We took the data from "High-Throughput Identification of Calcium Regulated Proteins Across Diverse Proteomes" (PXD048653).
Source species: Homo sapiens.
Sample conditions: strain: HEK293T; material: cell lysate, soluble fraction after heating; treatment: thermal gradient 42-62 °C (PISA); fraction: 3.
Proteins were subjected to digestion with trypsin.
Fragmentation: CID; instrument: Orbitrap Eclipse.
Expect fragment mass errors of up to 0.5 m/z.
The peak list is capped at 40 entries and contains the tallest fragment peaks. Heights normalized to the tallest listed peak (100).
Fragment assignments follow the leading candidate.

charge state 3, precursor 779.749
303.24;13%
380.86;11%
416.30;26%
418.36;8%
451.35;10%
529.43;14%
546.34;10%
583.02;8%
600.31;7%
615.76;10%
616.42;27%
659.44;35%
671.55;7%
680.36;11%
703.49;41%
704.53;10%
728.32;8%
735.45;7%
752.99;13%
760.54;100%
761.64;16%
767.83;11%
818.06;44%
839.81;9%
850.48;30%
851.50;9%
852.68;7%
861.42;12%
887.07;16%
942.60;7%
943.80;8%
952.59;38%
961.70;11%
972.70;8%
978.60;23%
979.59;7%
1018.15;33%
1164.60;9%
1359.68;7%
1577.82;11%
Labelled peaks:
303.24  y2
416.30  y3
529.43  y4
616.42  y5
703.49  y6
850.48  y7
978.60  y8
1164.60  y10
583.02  y10++
1577.82  y14
839.81  y15++
418.36  b1
546.34  b2
659.44  b3
760.54  b4
380.86  b4++
972.70  b6
615.76  b9++
1359.68  b10
680.36  b10++
818.06  b12++
861.42  b13++
961.70  b15++
1018.15  b16++
671.55  b10-H2O++
735.45  b11-H2O++
952.59  b15-H2O++
704.53  y6 isotope
761.64  b4 isotope
851.50  y7 isotope
979.59  y8 isotope
Sequences that fit: {"(+304.21)-LQITPDSNGEQFSSLIQR": "very high"}
Mods: a TMTpro tag on the N-terminus; Calculated monoisotopic mass: 2336.2297 Da; Matched intensity: 87%; Bonds covered: 14 of 17; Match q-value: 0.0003; From protein: E3 ubiquitin-protein ligase NEDD4-like (NEDD4L, Q96PU5); Location: 315-332; Protein's organism: Homo sapiens; Order not fixed by the main ion series: P5-D6, S7-N8, Q17-R18